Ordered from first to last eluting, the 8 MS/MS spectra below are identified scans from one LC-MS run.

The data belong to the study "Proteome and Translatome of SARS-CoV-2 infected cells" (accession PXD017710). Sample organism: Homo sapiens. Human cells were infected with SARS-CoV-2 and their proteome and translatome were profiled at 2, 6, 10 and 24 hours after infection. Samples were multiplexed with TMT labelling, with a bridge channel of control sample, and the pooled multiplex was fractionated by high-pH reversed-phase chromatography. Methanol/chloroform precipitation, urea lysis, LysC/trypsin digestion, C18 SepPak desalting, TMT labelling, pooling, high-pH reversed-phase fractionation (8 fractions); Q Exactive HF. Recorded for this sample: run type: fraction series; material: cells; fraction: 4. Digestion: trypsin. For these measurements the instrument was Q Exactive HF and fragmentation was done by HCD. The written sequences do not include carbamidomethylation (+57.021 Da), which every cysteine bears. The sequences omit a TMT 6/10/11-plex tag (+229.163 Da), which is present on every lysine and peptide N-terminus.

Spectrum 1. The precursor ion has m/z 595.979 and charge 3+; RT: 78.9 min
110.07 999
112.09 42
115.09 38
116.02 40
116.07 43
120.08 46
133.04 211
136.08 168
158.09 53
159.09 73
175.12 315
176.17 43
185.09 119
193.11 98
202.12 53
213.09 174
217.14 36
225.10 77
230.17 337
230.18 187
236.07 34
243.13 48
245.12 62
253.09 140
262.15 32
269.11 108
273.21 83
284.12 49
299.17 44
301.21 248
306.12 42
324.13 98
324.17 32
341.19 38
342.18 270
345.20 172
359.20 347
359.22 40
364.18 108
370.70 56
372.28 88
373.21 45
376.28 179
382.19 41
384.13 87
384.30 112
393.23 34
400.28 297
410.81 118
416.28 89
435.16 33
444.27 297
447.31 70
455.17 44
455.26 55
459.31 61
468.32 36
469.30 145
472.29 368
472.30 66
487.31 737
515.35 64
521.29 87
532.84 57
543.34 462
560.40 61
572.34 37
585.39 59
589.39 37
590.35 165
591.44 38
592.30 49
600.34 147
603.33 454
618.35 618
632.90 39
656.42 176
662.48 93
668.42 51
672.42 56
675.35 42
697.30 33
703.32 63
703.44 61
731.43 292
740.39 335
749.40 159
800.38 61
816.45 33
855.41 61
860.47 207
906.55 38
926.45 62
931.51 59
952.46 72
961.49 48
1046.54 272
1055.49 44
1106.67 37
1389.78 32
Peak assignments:
* 110.07 = immonium H
* 112.09 = immonium R-NH3
* 158.09 = y1-NH3
* 175.12 = y1
* 185.09 = PS internal
* 225.10 = DH-CO internal
* 230.17 = cleaved tag
* 243.13 = LE internal
* 245.12 = y2-NH3
* 253.09 = DH internal
* 262.15 = y2
* 269.11 = HM internal
* 273.21 = a1
* 301.21 = b1
* 324.13 = ADH internal
* 341.19 = y3-H2O
* 342.18 = y3-NH3
* 359.20 = y3
* 370.70 = y6++
* 372.28 = a2
* 382.19 = HML internal
* 384.13 = DHM internal
* 400.28 = b2
* 455.17 = ADHM internal
* 455.26 = y4-NH3
* 459.31 = a3
* 469.30 = b3-H2O
* 472.29 = y4
* 487.31 = b3
* 590.35 = a4
* 592.30 = b9++
* 600.34 = b4-H2O
* 603.33 = y5
* 618.35 = b4
* 703.44 = a5
* 731.43 = b5
* 740.39 = y6
* 855.41 = y7
* 860.47 = b6
* 926.45 = y8
* 931.51 = b7
* 1046.54 = b8
* 1055.49 = y9
Proposed peptide: AVSMLEADHMLPSR, probability 99%
Modified residues: only the fixed ones
Explained intensity: 63%
Source protein: Plakophilin-2 (PKP2, Q99959)
Residues the ladder does not order: none

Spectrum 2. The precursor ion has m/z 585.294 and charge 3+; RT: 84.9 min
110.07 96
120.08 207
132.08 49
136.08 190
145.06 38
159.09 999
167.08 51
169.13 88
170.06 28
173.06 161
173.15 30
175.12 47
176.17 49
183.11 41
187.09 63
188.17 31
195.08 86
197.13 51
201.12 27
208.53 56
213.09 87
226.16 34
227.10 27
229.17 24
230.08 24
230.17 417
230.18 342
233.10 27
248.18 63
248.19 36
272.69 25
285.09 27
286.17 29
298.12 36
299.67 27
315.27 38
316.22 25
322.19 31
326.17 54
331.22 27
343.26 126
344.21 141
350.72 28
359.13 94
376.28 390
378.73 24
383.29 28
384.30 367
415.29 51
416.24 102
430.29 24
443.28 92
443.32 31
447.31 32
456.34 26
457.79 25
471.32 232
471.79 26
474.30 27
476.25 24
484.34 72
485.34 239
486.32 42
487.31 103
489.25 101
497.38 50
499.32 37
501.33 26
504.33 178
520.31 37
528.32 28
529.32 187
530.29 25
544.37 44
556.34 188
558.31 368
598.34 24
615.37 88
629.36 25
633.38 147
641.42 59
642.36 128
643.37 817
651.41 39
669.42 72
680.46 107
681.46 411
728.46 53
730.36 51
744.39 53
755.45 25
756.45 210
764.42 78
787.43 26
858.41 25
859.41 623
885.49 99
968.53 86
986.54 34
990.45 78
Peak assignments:
* 159.09 = immonium W
* 230.17 = cleaved tag
* 316.22 = a1
* 344.21 = b1
* 376.28 = y1
* 415.29 = a2
* 443.28 = b2
* 486.32 = y2-H2O
* 487.31 = y2-NH3
* 504.33 = y2
* 558.31 = b3
* 615.37 = y3-H2O
* 633.38 = y3
* 744.39 = b4
* 764.42 = y4
* 859.41 = b5
* 990.45 = b6
Proposed peptide: NVDWDMMEQK, probability 99%
Modified residues: only the fixed ones
Explained intensity: 36%
Source protein: Protein kinase C iota type (PRKCI, P41743)
Residues the ladder does not order: none

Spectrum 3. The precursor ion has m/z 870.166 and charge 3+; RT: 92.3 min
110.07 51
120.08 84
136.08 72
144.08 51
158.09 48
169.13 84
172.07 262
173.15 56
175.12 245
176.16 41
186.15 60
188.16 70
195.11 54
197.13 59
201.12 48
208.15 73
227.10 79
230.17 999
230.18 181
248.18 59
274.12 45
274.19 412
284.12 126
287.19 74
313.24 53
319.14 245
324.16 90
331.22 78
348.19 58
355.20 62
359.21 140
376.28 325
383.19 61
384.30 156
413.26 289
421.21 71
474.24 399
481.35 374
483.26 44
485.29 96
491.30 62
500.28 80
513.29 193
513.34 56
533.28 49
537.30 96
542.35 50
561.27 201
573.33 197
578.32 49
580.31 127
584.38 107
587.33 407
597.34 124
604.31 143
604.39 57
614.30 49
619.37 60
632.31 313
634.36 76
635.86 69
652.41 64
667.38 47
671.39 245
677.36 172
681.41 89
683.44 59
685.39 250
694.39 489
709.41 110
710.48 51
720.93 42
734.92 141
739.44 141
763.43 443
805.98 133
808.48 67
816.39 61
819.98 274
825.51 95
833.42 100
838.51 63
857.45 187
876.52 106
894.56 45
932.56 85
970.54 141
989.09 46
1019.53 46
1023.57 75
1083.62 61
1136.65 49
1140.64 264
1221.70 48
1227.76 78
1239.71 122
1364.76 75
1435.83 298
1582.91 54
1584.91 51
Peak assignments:
* 136.08 = immonium Y
* 158.09 = y1-NH3
* 169.13 = PV-CO internal
* 175.12 = y1
* 195.11 = PP internal
* 197.13 = PV internal
* 227.10 = PE internal
* 230.17 = cleaved tag
* 274.19 = y2
* 324.16 = PPE internal
* 331.22 = a1
* 359.21 = b1
* 421.21 = PPPE internal
* 474.24 = b2
* 483.26 = y4-NH3
* 500.28 = y4
* 533.28 = a3
* 542.35 = PSK internal
* 561.27 = b3
* 578.32 = b7-H2O++
* 580.31 = y5-NH3
* 587.33 = b7++
* 597.34 = y5
* 604.31 = a4
* 614.30 = b4-H2O
* 632.31 = b4
* 635.86 = b8++
* 677.36 = y6-NH3
* 685.39 = b9++
* 694.39 = y6
* 709.41 = y13-H2O++
* 734.92 = b10++
* 763.43 = b11++
* 816.39 = b6
* 819.98 = b12++
* 857.45 = y7
* 876.52 = b13++
* 970.54 = y8
* 989.09 = y16++
* 1083.62 = y9
* 1140.64 = y10
* 1221.70 = y11-H2O
* 1239.71 = y11
* 1435.83 = y13
Proposed peptide: EDSAPSKPVVGIIYPPPEVR, probability 99%
Modified residues: only the fixed ones
Explained intensity: 58%
Source protein: Splicing factor 3A subunit 1 (SF3A1, Q15459)
Residues the ladder does not order: P5-S6, P17-E18

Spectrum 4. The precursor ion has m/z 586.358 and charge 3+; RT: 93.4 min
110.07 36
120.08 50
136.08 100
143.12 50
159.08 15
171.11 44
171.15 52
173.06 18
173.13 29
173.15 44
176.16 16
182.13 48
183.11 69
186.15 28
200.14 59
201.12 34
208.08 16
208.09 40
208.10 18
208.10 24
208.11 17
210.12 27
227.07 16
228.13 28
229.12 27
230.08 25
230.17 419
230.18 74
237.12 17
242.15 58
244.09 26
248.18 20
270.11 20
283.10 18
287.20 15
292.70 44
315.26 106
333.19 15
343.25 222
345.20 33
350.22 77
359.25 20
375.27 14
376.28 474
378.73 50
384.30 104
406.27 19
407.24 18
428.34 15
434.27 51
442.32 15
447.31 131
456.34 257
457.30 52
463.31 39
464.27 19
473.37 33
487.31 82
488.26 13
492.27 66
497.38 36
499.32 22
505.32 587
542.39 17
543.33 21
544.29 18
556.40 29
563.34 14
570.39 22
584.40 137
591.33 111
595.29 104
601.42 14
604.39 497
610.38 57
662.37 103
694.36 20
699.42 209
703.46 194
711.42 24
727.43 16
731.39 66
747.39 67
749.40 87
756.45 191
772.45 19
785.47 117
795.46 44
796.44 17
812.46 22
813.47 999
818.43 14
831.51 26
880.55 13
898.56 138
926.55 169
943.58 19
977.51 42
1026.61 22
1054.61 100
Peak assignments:
* 143.12 = GL-CO internal
* 171.11 = GL internal
* 173.06 = DG internal
* 200.14 = QV-CO internal
* 201.12 = VE-CO internal
* 228.13 = QV internal
* 229.12 = VE internal
* 230.08 = DGG internal
* 230.17 = cleaved tag
* 242.15 = LQ internal
* 244.09 = QD internal
* 315.26 = a1
* 343.25 = b1
* 359.25 = y1-NH3
* 376.28 = y1
* 428.34 = a2
* 456.34 = b2
* 487.31 = y2-H2O
* 505.32 = y2
* 556.40 = a3
* 584.40 = b3
* 604.39 = y3
* 699.42 = b4
* 703.46 = y4
* 756.45 = b5
* 785.47 = a6
* 795.46 = b6-H2O
* 796.44 = b6-NH3
* 813.47 = b6
* 831.51 = y5
* 898.56 = a7
* 926.55 = b7
* 1026.61 = a8
* 1054.61 = b8
Proposed peptide: ILQDGGLQVVEK, probability 99%
Modified residues: only the fixed ones
Explained intensity: 68%
Source protein: D-3-phosphoglycerate dehydrogenase (PHGDH, O43175)
Residues the ladder does not order: none
Another precursor seems to contribute: DFVASIDATYAK/3 at m/z 586.99, with y2 447.31, b2 492.27, b3 591.33, y3 610.38, b4 662.37, y4 711.42, b5 749.40, b7 977.51

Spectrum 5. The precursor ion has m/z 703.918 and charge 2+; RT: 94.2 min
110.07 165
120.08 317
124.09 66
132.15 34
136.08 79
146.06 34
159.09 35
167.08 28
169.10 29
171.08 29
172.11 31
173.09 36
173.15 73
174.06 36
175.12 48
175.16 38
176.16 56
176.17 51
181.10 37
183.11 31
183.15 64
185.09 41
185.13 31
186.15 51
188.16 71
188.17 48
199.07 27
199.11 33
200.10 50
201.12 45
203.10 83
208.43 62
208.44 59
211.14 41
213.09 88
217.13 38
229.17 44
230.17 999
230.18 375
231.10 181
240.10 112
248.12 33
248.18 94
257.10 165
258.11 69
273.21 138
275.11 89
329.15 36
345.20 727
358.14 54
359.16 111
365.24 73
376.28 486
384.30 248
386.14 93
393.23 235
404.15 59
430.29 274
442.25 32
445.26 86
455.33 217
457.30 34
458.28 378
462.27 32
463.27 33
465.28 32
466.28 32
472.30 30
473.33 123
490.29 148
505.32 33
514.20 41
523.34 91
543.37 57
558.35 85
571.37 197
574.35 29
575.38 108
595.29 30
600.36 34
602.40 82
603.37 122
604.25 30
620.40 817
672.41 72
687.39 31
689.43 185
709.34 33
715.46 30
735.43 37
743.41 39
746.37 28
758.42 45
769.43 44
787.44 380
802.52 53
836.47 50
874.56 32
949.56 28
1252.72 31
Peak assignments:
* 120.08 = immonium F
* 230.17 = cleaved tag
* 345.20 = b1
* 376.28 = y1
* 430.29 = a2
* 458.28 = b2
* 466.28 = y6-H2O++
* 523.34 = y2
* 543.37 = a3
* 571.37 = b3
* 603.37 = y3-NH3
* 620.40 = y3
* 672.41 = b4
* 735.43 = y4
* 769.43 = b5-H2O
* 787.44 = b5
* 836.47 = y5
* 949.56 = y6
Proposed peptide: DIITDPFK, probability 99%
Modified residues: only the fixed ones
Explained intensity: 47%
Source protein: Arsenite methyltransferase (AS3MT, Q9HBK9)
Residues the ladder does not order: none

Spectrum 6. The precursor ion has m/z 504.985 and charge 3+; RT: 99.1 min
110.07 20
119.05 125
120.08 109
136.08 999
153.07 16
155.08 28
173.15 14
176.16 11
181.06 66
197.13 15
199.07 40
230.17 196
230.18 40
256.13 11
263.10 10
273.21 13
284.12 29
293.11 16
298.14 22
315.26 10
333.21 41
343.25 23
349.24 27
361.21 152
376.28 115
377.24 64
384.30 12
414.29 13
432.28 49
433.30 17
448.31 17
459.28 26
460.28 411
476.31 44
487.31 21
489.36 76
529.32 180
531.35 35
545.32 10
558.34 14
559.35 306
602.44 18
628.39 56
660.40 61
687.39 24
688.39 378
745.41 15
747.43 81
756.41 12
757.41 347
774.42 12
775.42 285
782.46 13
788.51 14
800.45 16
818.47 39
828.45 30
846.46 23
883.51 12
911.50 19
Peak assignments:
* 230.17 = cleaved tag
* 315.26 = a1
* 343.25 = b1
* 376.28 = y1
* 414.29 = b2
* 489.36 = y2
* 529.32 = b3
* 602.44 = y3
* 628.39 = b4
* 782.46 = b6
* 788.51 = y5
* 883.51 = a7
* 911.50 = b7
Proposed peptide: LADVPGEILK, probability 90%
Modified residues: only the fixed ones
Explained intensity: 15%
Source protein: DNA mismatch repair protein Msh3 (MSH3, P20585)
Residues the ladder does not order: none

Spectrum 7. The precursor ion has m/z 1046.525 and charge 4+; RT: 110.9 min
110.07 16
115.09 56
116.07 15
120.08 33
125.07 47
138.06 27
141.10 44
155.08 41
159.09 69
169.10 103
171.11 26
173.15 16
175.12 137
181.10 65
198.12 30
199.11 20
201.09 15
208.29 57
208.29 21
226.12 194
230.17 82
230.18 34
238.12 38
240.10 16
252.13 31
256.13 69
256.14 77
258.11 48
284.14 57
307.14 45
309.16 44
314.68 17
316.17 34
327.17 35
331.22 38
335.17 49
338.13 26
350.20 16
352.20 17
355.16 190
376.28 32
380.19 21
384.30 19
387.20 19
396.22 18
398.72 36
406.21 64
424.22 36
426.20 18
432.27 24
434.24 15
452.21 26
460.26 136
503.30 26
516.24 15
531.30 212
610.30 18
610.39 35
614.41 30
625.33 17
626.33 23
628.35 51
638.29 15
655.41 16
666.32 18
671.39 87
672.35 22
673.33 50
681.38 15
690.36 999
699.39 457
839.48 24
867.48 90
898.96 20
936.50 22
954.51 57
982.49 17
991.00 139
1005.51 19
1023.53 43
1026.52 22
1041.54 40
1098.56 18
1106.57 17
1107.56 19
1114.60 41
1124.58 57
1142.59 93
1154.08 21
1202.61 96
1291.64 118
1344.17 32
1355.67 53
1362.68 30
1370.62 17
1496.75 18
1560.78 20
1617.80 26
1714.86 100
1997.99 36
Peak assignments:
* 120.08 = immonium F
* 141.10 = AP-CO internal
* 155.08 = PG internal
* 159.09 = immonium W
* 169.10 = AP internal
* 171.11 = AV internal
* 175.12 = y1
* 181.10 = TP-H2O internal
* 198.12 = PQ-CO internal
* 199.11 = TP internal
* 201.09 = EA internal
* 226.12 = PQ internal
* 230.17 = cleaved tag
* 238.12 = PAS-H2O internal
* 240.10 = QE-H2O internal
* 252.13 = PGP internal
* 256.13 = PAS internal
* 256.14 = PW-CO internal
* 258.11 = QE internal
* 284.14 = PW internal
* 309.16 = TPQ-H2O internal
* 316.17 = PAF internal
* 327.17 = TPQ internal
* 331.22 = b1
* 355.16 = PQE internal
* 387.20 = PAFA internal
* 424.22 = PAPAS internal
* 432.27 = a2
* 452.21 = PQEP internal
* 460.26 = b2
* 503.30 = a3
* 516.24 = PAFAE internal
* 531.30 = b3
* 626.33 = PSPTSR internal
* 628.35 = b4
* 638.29 = PQEPW internal
* 666.32 = PPWAVD internal
* 671.39 = a5
* 672.35 = y6-H2O
* 673.33 = y6-NH3
* 681.38 = b5-H2O
* 690.36 = y6
* 699.39 = b5
* 839.48 = a7
* 867.48 = b7
* 898.96 = y16++
* 936.50 = b8-H2O
* 954.51 = b8
* 982.49 = y18-NH3++
* 991.00 = y18++
* 1023.53 = b9-H2O
* 1026.52 = y19++
* 1041.54 = b9
* 1114.60 = a10
* 1124.58 = b10-H2O
* 1142.59 = b10
* 1154.08 = y22++
* 1202.61 = y23++
* 1344.17 = y25++
* 1355.67 = y12
* 1496.75 = b13
Proposed peptide: TEAPAPASSTPQEPWPGPTAPSPTSRPPWAVDPAFAER, probability 90%
Modified residues: only the fixed ones
Explained intensity: 79%
Source protein: PDZ and LIM domain protein 7 (PDLIM7, Q9NR12)
Residues the ladder does not order: P6-A7, P11-E13, P14-W15, G17-T19, P21-S22, P23-R26, P27-D32, P33-E37

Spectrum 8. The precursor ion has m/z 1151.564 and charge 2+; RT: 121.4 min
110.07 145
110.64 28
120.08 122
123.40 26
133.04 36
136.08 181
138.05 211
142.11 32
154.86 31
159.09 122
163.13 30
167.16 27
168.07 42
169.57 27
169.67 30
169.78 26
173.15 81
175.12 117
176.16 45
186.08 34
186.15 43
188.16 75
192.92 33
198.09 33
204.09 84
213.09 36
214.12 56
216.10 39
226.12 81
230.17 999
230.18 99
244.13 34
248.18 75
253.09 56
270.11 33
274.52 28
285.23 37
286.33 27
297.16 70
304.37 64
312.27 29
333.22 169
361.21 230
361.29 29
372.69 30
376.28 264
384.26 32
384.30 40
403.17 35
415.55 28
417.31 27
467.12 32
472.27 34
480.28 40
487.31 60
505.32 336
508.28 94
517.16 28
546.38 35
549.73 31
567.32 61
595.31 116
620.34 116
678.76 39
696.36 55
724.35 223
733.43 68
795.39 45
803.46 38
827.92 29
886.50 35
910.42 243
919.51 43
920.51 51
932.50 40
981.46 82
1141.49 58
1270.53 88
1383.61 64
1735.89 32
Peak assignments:
* 120.08 = immonium F
* 133.04 = immonium C(cam)
* 159.09 = immonium W
* 230.17 = cleaved tag
* 333.22 = a1
* 361.21 = b1
* 376.28 = y1
* 403.17 = CEL internal
* 480.28 = a2
* 487.31 = y2-H2O
* 505.32 = y2
* 508.28 = b2
* 567.32 = a3
* 595.31 = b3
* 620.34 = y3
* 696.36 = a4
* 724.35 = b4
* 733.43 = y4
* 795.39 = b5
* 910.42 = b6
* 919.51 = y5
* 981.46 = b7
* 1141.49 = b8
* 1270.53 = b9
* 1383.61 = b10
Proposed peptide: MFSEADACELWIDEK, probability 99%
Modified residues: only the fixed ones
Explained intensity: 58%
Source protein: Spectrin beta chain, non-erythrocytic 1 (SPTBN1, Q01082)
Residues the ladder does not order: none